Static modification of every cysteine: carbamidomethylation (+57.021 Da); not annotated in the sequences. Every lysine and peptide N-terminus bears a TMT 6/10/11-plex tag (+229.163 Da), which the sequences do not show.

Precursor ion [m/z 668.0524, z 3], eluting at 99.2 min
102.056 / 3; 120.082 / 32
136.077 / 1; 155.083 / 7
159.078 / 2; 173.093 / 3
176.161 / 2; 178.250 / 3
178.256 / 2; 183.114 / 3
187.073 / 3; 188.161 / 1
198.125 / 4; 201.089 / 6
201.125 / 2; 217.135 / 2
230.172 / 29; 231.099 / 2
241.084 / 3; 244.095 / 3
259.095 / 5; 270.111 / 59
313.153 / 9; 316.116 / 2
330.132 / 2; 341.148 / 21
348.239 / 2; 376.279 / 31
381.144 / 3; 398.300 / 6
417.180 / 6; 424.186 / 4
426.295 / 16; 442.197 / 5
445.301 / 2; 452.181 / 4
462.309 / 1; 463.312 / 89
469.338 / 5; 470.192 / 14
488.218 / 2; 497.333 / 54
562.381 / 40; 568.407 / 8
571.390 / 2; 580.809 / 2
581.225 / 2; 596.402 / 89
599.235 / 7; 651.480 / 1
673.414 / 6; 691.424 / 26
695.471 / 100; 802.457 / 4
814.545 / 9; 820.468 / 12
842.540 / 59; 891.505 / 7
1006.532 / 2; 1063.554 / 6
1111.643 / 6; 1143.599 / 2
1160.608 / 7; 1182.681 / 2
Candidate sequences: {"PVAVVFPGDAEEVSK": 0.99}
Calculated monoisotopic mass: 2001.1188 Da; Matched intensity: 93%; Backbone bonds with an ion: 13 of 14; Precursor neutral mass: 2001.135 Da; Order not shown by the fragments: P1-V2
What each peak is: b5 695.471, b4 596.402, y2 463.312, int(PGD) 270.111, b6 842.540, b3 497.333, y3 562.381, F immonium 120.082, y1 376.279, tag ion 230.172, y4 691.424, int(PGDA) 341.148, b2 426.295, int(PGDAE) 470.192, y5 820.468, a6 814.545, a4 568.407, y9 1160.608, int(PG) 155.083, y6 891.505, int(PGDAEE) 599.235, int(FPGD) 417.180, int(AE) 201.089, a2 398.300, y8 1063.554, b9 1111.643, y4-18 673.414, a3 469.338, int(EE) 259.095, y5-18 802.457, int(EE-18) 241.084, int(DA) 187.073, E immonium 102.056, int(GDA) 244.095, int(AE-28) 173.093, int(DA-28) 159.078, y7 1006.532, int(DAE) 316.116, int(EE-28) 231.099, b10 1182.681, int(AEE) 330.132, y9^2+ 580.809, y2-18 445.301

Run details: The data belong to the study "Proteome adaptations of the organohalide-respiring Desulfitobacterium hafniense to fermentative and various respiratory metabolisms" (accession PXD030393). Sampled organism(s): Desulfitobacterium hafniense DCB-2. Sample conditions: strain: DCB-2; material: cells; extract: OFF-Gel peptide fraction; fraction: 01. Proteins were digested with trypsin. Instrument used: Orbitrap Fusion Lumos. Fragmentation used: HCD.